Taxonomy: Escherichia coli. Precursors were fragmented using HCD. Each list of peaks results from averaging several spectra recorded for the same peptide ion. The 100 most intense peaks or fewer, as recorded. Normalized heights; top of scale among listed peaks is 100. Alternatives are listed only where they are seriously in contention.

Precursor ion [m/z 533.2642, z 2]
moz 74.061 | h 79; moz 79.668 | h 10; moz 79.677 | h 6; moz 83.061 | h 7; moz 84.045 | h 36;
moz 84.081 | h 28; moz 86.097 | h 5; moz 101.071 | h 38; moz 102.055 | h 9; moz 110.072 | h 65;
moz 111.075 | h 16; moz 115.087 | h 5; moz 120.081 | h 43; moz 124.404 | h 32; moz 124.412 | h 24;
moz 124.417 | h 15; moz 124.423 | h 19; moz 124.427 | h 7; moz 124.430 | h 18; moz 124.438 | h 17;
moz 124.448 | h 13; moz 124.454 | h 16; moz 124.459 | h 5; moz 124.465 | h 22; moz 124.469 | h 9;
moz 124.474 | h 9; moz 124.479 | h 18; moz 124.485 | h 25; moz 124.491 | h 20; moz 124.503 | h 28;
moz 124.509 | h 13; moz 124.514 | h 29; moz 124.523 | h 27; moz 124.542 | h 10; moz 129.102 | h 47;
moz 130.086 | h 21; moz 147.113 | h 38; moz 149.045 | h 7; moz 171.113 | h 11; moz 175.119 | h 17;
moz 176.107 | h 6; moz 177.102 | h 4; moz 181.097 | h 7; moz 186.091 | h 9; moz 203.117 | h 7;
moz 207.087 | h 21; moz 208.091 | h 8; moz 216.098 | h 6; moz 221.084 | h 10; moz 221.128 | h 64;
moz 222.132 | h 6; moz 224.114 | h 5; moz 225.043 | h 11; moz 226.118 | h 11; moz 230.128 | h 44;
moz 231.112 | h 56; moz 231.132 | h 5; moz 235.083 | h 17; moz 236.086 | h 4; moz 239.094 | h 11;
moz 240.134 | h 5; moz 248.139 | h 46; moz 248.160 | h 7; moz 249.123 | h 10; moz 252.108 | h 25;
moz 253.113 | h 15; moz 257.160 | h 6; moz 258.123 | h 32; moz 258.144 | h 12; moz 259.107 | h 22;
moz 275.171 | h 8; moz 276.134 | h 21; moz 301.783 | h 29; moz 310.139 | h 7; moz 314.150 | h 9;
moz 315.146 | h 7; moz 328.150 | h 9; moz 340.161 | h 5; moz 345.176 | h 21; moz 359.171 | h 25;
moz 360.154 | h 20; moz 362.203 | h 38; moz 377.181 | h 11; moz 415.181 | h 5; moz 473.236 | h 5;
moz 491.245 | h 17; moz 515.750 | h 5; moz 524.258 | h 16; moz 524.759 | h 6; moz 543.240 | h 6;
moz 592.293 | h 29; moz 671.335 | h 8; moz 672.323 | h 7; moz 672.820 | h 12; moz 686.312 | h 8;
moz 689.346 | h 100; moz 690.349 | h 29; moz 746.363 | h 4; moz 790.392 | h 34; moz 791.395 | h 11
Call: QFTPTESQK (confident, 99%)
Molecular formula: C46H72N12O17
Calculated monoisotopic mass: 1064.5138 Da
Intensity explained: 48%
Bonds covered: 7 of 8
Order taken from the database: Q1-F2
Peak annotations:
74.06 imm. T
84.05 imm. E-H2O
84.08 imm. K-NH3
101.07 a1
102.06 imm. E
120.08 imm. F
129.10 y1-H2O
130.09 y1-NH3
147.11 y1
248.14 a2
257.16 y2-H2O
258.12 b2-H2O
258.14 y2-NH3
259.11 b2-NH3
275.17 y2
276.13 b2
310.14 PTE-H2O internal
328.15 PTE internal
345.18 y6++
359.17 b3-H2O
360.15 b3-NH3
362.20 y3
377.18 b3
415.18 PTES internal
473.24 y4-H2O
491.25 y4
524.26 precursor-H2O++
524.76 precursor-H2O++ isotope
543.24 PTESQ internal
592.29 y5
671.34 y6-H2O
672.32 y6-NH3
686.31 b6-H2O
689.35 y6
690.35 y6 isotope
790.39 y7
791.40 y7 isotope